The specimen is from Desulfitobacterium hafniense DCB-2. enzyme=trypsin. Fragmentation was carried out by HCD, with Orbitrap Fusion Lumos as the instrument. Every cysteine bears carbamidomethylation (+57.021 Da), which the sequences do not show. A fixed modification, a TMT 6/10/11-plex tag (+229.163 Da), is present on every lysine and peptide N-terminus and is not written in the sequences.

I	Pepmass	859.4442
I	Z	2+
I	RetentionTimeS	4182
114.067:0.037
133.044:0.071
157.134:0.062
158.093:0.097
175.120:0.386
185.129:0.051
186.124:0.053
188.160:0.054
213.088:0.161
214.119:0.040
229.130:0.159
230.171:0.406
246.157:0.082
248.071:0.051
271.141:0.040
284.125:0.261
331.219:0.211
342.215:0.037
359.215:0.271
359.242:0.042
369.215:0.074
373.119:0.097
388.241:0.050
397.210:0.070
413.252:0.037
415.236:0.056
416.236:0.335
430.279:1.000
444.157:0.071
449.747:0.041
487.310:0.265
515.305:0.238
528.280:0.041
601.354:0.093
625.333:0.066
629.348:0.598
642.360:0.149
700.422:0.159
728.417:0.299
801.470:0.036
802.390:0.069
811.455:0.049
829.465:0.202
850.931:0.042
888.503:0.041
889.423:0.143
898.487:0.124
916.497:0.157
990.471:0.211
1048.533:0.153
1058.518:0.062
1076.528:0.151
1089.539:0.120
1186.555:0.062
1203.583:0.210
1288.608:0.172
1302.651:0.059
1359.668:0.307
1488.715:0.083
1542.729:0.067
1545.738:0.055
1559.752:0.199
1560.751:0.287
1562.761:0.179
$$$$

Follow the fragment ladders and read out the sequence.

The precursor is at m/z 859.4442, its charge is 2+, and its neutral mass is 1716.874 Da.

y ladder (C-terminus first), start = water + proton (19.018):
y1 175.120: +156.102 = R
y2 246.157: +71.037 = A
y3 359.242: +113.085 = L/I
y4 430.279: +71.037 = A
y6 642.360: +212.081 = a gap that could be D + P
y7 802.390: +160.030 = C(+57.02)
y8 889.423: +87.033 = S
y9 990.471: +101.048 = T
y10 1089.539: +99.068 = V
y11 1203.583: +114.044 = N
y12 1302.651: +99.068 = V
Last y ion to whole peptide (MH+): 415.23 = a gap that could be W, or A + D, or E + G, after taking off the terminal +229.16

b ions, from the N-terminus, starting at a proton (1.007):
b1 359.215: +358.208 = E with the terminal +229.16
b2 416.236: +57.021 = G
b3 515.305: +99.069 = V
b4 629.348: +114.043 = N
b5 728.417: +99.069 = V
b6 829.465: +101.048 = T
b7 916.497: +87.032 = S
b8 1076.528: +160.031 = C(+57.02)
b10 1288.608: +212.080 = a gap that could be D + P

The steps fix EGVNVTSC<gap 212.080>ALAR, where a mass stands for residues that they leave open. L = Leu or Ile.

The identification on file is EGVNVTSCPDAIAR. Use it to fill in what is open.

212.080 Da is PD, whose residues add up to 212.080.
The peptide's calculated mass is 1716.867 Da.

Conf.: very high, 99%
Ion assignments: 175.12 is y(1), 246.16 is y(2), 359.24 is y(3), 430.28 is y(4), 642.36 is y(6), 802.39 is y(7), 889.42 is y(8), 990.47 is y(9), 1089.54 is y(10), 1203.58 is y(11), 1302.65 is y(12), 359.22 is b(1), 416.24 is b(2), 515.31 is b(3), 629.35 is b(4), 728.42 is b(5), 829.47 is b(6), 916.50 is b(7), 1076.53 is b(8), 1288.61 is b(10), 158.09 is y(1)-NH3, 229.13 is y(2)-NH3, 342.22 is y(3)-NH3, 413.25 is y(4)-NH3, 528.28 is y(5)-NH3, 625.33 is y(6)-NH3, 1186.56 is y(11)-NH3, 811.46 is b(6)-H2O, 898.49 is b(7)-H2O, 1058.52 is b(8)-H2O, 331.22 is a(1), 388.24 is a(2), 487.31 is a(3), 601.35 is a(4), 700.42 is a(5), 801.47 is a(6), 888.50 is a(7), 1048.53 is a(8), 850.93 is precursor-NH3²⁺, 157.13 is AI-CO internal, 185.13 is AI internal, 186.12 is VN-CO internal, 213.09 is PD internal, 214.12 is VN internal, 248.07 is SC internal, 271.14 is GVN internal, 284.13 is PDA internal, 373.12 is CPD internal, 397.21 is PDAI internal, 444.16 is CPDA internal, 133.04 is immonium C(cam), 230.17 is cleaved tag